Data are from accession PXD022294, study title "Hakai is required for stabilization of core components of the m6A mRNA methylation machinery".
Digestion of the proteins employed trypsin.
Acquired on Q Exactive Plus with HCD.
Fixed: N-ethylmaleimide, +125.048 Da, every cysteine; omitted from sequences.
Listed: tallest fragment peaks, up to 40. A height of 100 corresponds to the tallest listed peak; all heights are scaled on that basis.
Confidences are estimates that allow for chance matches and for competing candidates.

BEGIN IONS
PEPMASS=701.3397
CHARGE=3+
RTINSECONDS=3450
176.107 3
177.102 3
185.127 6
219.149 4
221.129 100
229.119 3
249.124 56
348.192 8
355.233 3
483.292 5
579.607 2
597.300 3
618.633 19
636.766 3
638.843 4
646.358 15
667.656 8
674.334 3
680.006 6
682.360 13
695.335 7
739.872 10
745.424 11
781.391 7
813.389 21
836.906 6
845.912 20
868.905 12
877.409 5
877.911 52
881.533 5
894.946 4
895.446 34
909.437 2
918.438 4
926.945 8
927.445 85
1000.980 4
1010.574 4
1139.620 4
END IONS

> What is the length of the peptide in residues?
A total of 17 residues.

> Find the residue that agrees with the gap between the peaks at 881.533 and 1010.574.
The peaks are 129.041 apart, matching glutamate (E) with residue mass 129.043.

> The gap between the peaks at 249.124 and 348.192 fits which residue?
Subtraction gives 99.068, which matches the residue mass of valine (V) (99.068).

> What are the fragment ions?
- 185.13: y1
- 355.23: y3
- 483.29: y4
- 646.36: y5
- 745.42: y6
- 881.53: y7
- 1010.57: y8
- 1139.62: y9
- 638.84: y10++
- 682.36: y11++
- 739.87: y12++
- 813.39: y13++
- 877.91: y14++
- 927.45: y15++
- 618.63: y15+++
- 1000.98: y16++
- 667.66: y16+++
- 249.12: b2
- 348.19: b3
- 781.39: y13-CH4SO++
- 845.91: y14-CH4SO++
- 868.91: y14-H2O++
- 895.45: y15-CH4SO++
- 918.44: y15-H2O++
- 221.13: a2
- 680.01: precursor-CH4SO+++
- 695.34: precursor-H2O+++
- 229.12: int. VE

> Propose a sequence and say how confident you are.
TFVEM[Oxidation]DSHEEK[Label:13C(6)15N(2)]VYQAVR[Label:13C(6)15N(4)]
Estimated probability: 99%